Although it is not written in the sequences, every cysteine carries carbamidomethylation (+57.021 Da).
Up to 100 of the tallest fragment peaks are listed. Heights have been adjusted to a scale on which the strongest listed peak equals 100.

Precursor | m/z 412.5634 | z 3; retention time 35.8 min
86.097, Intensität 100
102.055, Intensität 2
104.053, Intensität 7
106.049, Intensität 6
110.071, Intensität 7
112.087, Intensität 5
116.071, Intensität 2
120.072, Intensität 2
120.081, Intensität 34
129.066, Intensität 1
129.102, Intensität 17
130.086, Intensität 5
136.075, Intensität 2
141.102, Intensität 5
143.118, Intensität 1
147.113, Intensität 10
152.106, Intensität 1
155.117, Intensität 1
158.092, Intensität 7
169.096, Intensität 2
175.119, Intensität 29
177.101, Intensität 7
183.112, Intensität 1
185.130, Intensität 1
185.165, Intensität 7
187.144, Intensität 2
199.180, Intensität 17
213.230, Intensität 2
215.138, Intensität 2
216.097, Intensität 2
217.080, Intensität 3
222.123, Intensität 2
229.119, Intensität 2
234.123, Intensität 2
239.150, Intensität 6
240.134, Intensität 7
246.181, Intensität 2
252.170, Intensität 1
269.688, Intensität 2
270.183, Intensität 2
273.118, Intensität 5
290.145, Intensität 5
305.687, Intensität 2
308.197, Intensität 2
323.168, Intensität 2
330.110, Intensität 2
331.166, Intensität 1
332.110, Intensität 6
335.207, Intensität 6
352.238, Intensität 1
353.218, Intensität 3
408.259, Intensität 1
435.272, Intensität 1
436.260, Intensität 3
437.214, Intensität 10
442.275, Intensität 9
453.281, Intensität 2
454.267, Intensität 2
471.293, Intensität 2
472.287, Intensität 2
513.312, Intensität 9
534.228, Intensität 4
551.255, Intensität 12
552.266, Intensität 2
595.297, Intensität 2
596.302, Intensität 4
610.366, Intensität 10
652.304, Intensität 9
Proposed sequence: QKLTITNFDR - very high
Modified residues: none; Chemical formula: C54H90N16O17; Calculated monoisotopic mass: 1234.6670 Da; Precursor error: +1.1 ppm; Matched intensity: 57%; Measured neutral mass: 1234.668 Da
Labelled peaks:
| m/z | ion |
|---|---|
| 86.097 | immonium L/I |
| 112.087 | immonium R-NH3 |
| 120.081 | b2-H2O++ |
| 158.092 | y1-NH3 |
| 175.119 | y1 |
| 187.144 | LT-CO internal |
| 215.138 | LT internal |
| 216.097 | TN internal |
| 239.150 | b2-H2O |
| 240.134 | b2-NH3 |
| 273.118 | y2-NH3 |
| 290.145 | y2 |
| 352.238 | b3-H2O |
| 353.218 | b3-NH3 |
| 437.214 | y3 |
| 453.281 | b4-H2O |
| 454.267 | b4-NH3 |
| 471.293 | b4 |
| 534.228 | y4-NH3 |
| 551.255 | y4 |
| 652.304 | y5 |

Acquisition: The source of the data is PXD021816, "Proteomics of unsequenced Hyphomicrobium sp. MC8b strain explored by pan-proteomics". This sample is of Hyphomicrobium sp. MC8b origin. Sample conditions: strain: MC8b; material: cells; medium: mineral minimal medium; time: exponential phase; genome: PRJEB40967. Protease used: trypsin. Source instrument: Q Exactive HF.